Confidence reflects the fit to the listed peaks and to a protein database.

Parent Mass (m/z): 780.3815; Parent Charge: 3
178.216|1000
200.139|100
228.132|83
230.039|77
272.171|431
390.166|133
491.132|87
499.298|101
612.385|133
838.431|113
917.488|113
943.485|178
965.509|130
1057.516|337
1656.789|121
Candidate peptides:
#1 LPEYFFENK(+114.04)NSDEINIPR, probable, 90%
Calculated monoisotopic mass: 2338.1230 Da
Bond coverage: 5 of 17
Protein: Fanconi anemia group D2 protein (FANCD2, Q9BXW9)
Protein positions: 157-174
Organism: Homo sapiens
Measured neutral mass: 2338.123 Da
Annotated peaks:
178.216|1000 unknown
200.139|100 IN-CO internal
228.132|83 IN internal
230.039|77 unknown
272.171|431 y2
390.166|133 PEY internal
491.132|87 unknown
499.298|101 y4
612.385|133 y5
838.431|113 y7-H2O
917.488|113 unknown
943.485|178 y8
965.509|130 unknown
1057.516|337 y9
1656.789|121 unknown

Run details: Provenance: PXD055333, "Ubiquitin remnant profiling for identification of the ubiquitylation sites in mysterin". The sample is from Homo sapiens. The digesting enzyme was trypsin. Run on Orbitrap Fusion Lumos, fragmented with HCD.